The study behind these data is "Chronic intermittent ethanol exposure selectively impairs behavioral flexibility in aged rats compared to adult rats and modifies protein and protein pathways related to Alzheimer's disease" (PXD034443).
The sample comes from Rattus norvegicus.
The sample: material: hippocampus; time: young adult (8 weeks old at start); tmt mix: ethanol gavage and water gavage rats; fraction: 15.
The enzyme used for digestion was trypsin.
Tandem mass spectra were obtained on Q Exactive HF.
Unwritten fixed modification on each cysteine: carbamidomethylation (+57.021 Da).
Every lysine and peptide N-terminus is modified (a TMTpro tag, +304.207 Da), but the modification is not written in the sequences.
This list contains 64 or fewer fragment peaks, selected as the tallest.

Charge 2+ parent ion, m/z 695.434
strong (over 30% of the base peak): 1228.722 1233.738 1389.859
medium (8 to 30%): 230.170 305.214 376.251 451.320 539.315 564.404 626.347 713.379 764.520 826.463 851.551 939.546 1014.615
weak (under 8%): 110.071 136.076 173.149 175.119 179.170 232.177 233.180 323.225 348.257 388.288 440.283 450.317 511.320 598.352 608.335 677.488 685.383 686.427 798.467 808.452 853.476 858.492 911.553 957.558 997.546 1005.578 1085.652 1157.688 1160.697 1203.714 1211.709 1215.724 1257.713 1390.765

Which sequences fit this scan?
AYSSLIK - very strong, 99%

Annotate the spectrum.
451.32 -> y1; 564.40 -> y2; 677.49 -> y3; 764.52 -> y4; 851.55 -> y5; 1014.62 -> y6; 376.25 -> b1; 539.32 -> b2; 626.35 -> b3; 713.38 -> b4; 826.46 -> b5; 939.55 -> b6; 608.34 -> b3-H2O; 808.45 -> b5-H2O; 348.26 -> a1; 511.32 -> a2; 598.35 -> a3; 685.38 -> a4; 798.47 -> a5; 911.55 -> a6; 686.43 -> parent-H2O++; 1389.86 -> parent; 136.08 -> imm(Y); 305.21 -> tag ion

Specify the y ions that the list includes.
y1, y2, y3, y4, y5 and y6.

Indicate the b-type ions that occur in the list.
b1, b2, b3, b4, b5 and b6.

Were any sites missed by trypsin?
No missed cleavages.